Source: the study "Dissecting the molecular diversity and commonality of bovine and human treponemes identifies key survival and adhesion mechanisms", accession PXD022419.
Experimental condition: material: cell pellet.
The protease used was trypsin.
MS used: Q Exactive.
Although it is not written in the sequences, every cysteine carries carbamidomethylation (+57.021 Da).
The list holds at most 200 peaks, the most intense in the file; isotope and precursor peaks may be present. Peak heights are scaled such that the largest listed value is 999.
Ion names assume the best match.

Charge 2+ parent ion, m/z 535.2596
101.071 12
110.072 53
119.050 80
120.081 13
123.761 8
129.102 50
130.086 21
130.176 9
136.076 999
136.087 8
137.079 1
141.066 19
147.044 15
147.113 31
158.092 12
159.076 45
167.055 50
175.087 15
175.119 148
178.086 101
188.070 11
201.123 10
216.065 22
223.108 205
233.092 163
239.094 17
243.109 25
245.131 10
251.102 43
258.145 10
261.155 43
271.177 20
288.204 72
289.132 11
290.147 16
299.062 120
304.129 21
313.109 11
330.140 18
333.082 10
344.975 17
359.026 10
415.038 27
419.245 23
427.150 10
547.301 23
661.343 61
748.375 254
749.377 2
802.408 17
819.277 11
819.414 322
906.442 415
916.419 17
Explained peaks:
  101.07 immonium Q
  136.08 immonium Y
  137.08 immonium Y 13C
  141.07 int SA-H2O
  158.09 y1-NH3+
  159.08 int SA
  175.12 y1+
  223.11 a2+
  233.09 b2-H2O+
  243.11 int NQ
  245.13 int MI
  251.10 b2+
  271.18 y2-NH3+
  288.20 y2+
  304.13 b3-H2O+
  330.14 int SNQ
  419.25 y3+
  547.30 y4+
  661.34 y5+
  748.38 y6+
  749.38 y6+ 13C
  819.41 y7+
  906.44 y8+
Leading candidate: YSASNQMIR
Confidence in the match: confident
Calculated monoisotopic mass: 1068.5022 Da | Error: +2.3 ppm | Matched intensity: 78% | Bonds covered: 8 of 8 | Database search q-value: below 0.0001 | Neutral mass: 1068.505 Da | Order not shown by the fragments: none